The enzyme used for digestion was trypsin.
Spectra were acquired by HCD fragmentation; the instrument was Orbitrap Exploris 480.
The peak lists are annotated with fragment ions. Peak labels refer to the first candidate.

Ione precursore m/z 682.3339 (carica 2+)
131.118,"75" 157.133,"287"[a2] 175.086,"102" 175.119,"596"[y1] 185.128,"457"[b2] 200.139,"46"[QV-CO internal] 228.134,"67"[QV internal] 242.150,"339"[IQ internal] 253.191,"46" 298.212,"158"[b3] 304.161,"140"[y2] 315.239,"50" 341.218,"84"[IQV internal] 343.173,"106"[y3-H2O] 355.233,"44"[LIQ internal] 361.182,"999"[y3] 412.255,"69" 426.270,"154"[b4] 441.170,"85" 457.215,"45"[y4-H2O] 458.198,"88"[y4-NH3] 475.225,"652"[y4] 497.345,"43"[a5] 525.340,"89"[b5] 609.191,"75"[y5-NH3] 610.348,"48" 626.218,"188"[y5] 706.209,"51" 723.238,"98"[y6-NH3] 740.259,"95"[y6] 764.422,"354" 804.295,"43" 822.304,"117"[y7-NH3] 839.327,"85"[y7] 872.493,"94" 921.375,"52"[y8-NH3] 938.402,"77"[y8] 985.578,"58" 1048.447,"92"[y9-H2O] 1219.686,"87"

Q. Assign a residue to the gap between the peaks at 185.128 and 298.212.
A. The observed gap, 113.084, agrees with the residue mass of leucine or isoleucine (L/I), 113.084.

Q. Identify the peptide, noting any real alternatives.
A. ALIQVVNC[Trioxidation]NGER (confidence 90%)

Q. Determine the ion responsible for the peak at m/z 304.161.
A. That peak, m/z 304.161, is y2: the last 2 residues (ER), charge 1+.

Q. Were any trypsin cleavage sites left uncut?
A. There are none.